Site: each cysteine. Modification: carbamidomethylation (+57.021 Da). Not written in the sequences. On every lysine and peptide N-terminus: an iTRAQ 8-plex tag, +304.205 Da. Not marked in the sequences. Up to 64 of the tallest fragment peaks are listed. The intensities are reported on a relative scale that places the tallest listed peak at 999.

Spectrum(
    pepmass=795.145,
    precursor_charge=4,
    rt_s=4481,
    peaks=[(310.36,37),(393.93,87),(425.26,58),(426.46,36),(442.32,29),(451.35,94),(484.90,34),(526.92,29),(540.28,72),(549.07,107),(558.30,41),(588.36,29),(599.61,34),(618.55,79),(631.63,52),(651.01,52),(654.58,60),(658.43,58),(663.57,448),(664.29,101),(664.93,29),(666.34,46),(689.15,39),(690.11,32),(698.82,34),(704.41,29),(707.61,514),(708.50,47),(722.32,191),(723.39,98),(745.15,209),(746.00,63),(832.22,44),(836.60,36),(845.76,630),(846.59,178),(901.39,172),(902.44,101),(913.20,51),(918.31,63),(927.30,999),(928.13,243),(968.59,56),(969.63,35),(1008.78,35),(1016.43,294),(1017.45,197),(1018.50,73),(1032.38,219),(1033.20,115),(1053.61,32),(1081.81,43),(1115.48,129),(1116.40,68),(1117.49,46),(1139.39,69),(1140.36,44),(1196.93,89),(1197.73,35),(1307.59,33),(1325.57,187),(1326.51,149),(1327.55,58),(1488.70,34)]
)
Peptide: HGGLSLVQTTDYIYPIVDDPYM[+15.9949]M[+15.9949]GR
Probability: 99%
Modified residues: oxidation on M22 and oxidation on M23
Intensity explained: 69%
Bonds covered: 12 of 24
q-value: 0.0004
Order taken from the database: G2-V7, T10-D11, Y12-I13, P15-I16, Y21-R25
Fragment annotation: y5 = 689.15, y6^2 = 393.93, y7 = 901.39, y7^2 = 451.35, y8 = 1016.43, y9 = 1115.48, y9^2 = 558.30, y11 = 1325.57, y11^2 = 663.57, y12 = 1488.70, y12^2 = 745.15, b1 = 442.32, b7 = 968.59, b7^2 = 484.90, b8^2 = 549.07, b9^2 = 599.61, b11^2 = 707.61, b13^2 = 845.76, b14^2 = 927.30, b17^2 = 1081.81, b18^2 = 1139.39, b19^2 = 1196.93, y11-18 = 1307.59, b16^2 or y17-18^2 = 1032.38, y7 iso1 = 902.44, b7 iso1 = 969.63, y8 iso1 = 1017.45, y9 iso1 = 1116.40, y11 iso1 = 1326.51

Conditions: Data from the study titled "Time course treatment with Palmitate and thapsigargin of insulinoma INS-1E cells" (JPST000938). Species sampled: Rattus rattus. Experimental condition: material: INS-1E insulinoma cells; strain: INS-1E. enzyme=trypsin. The mass spectrometer used was LTQ Orbitrap Velos, with CID as the fragmentation method. Fragment tolerance: 0.5 m/z.